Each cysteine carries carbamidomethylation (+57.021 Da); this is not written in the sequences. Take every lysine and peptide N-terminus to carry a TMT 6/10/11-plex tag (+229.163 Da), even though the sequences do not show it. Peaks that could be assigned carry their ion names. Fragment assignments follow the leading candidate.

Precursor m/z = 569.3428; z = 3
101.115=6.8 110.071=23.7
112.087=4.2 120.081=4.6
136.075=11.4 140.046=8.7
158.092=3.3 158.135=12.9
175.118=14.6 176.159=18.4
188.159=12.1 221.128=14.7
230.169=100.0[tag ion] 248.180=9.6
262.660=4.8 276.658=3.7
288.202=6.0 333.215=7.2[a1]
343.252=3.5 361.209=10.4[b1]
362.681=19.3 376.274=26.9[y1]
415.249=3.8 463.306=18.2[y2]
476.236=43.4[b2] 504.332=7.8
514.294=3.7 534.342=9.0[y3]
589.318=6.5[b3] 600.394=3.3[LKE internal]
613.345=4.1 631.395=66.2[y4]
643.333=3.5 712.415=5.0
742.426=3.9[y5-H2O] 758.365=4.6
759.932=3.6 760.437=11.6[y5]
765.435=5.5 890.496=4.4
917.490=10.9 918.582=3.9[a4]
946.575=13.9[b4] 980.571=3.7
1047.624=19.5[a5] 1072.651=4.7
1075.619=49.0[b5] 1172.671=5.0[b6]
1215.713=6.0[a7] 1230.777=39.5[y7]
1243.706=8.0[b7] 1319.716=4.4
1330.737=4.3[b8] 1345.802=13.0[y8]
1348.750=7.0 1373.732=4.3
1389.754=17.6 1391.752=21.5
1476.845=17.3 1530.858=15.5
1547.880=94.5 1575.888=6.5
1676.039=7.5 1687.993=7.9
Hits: {"MDLKEPASK": "confident"}
Modifications: only the fixed ones; Calculated monoisotopic mass: 1705.0053 Da; Residues the ladder does not order: none

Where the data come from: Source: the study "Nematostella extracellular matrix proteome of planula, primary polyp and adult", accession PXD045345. Organism of origin: Nematostella vectensis. Sample conditions: material: decellularized mesoglea (extracellular matrix). Digest: trypsin. For these measurements the instrument was Q Exactive.